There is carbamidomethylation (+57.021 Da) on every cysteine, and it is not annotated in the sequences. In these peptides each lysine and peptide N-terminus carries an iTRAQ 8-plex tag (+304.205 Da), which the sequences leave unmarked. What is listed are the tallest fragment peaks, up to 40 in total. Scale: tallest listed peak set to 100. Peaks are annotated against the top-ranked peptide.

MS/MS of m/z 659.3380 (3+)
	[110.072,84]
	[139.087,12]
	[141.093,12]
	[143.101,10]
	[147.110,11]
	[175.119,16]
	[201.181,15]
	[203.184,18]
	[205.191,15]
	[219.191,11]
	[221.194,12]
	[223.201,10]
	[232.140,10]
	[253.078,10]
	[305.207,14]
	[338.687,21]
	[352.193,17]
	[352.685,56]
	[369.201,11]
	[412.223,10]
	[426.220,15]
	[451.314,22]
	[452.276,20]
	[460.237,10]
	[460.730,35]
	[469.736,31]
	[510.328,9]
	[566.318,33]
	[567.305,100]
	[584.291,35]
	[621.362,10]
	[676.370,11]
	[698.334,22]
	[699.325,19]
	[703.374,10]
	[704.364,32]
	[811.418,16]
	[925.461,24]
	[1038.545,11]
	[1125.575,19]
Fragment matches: y1 at 175.119, y2 at 232.140, y3 at 369.201, y5 at 584.291, y6 at 698.334, y7 at 811.418, y8 at 925.461, y9 at 1038.545, y10 at 1125.575, b1 at 452.276, b2 at 567.305, b3 at 704.364, b3²⁺ at 352.685, b4²⁺ at 426.220, b5²⁺ at 469.736, b5-H2O²⁺ at 460.730, a3 at 676.370, imm. H at 110.072
Shortlist:
1. FN[Deamidated]HFSLNLNTNHGR | 98%
Calculated monoisotopic mass: 1974.9967 Da; Mass error: -2.3 ppm; Share of listed intensity explained: 64%; Bonds covered: 12 of 13; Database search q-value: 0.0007; Measured neutral mass: 1974.992 Da; Stretches of unproven order: T10-N11

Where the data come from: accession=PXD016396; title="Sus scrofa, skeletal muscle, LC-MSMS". Sample source (organism): Sus scrofa domesticus. Sample details: run type: fraction series; strain: Duroc x Landrace x Large White crossbred; material: longissimus dorsi skeletal muscle; multiplexed diets: control (1.31% lysine), lysine deficiency (0.83% lysine), lysine rescue, pooled reference; fraction: 10. The digesting enzyme was trypsin. The fragmentation method was HCD, and the measurements were made on Orbitrap Fusion.